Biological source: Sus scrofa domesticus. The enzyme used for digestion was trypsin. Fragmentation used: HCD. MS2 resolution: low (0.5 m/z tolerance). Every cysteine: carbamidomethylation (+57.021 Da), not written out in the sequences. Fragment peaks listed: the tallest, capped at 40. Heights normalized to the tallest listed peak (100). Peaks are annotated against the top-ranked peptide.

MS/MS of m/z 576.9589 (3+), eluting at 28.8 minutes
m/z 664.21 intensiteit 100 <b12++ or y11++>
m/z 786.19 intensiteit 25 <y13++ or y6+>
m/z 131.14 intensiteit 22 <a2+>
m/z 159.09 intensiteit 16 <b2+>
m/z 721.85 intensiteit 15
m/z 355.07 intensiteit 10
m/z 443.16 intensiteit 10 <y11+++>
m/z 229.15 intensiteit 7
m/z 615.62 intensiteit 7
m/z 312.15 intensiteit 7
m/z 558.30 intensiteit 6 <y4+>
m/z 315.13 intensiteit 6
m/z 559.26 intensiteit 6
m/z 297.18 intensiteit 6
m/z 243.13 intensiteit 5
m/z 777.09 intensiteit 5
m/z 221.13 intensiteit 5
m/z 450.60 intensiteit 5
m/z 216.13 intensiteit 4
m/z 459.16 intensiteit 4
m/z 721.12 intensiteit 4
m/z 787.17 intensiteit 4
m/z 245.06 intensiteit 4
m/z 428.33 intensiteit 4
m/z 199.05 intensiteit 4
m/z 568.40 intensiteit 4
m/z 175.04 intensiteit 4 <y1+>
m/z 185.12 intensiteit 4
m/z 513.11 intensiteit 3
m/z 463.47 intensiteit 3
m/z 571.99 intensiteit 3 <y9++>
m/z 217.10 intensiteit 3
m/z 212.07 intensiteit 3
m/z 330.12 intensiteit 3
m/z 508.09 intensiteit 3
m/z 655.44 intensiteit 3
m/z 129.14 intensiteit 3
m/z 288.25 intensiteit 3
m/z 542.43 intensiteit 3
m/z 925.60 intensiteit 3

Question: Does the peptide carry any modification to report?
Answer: Modifications to report: none.

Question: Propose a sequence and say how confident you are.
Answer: SAEDPSQDIVERNIR (prob. 99%)

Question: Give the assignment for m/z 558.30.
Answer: At m/z 558.30 the ion is y4+, which denotes the last 4 residues (RNIR), charge 1+.

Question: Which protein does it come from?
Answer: Joining chain of multimeric IgA and IgM (JCHAIN, A0A8D0VP72), residues 76 to 90.

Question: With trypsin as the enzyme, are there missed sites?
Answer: Count: 1. Location: after R12.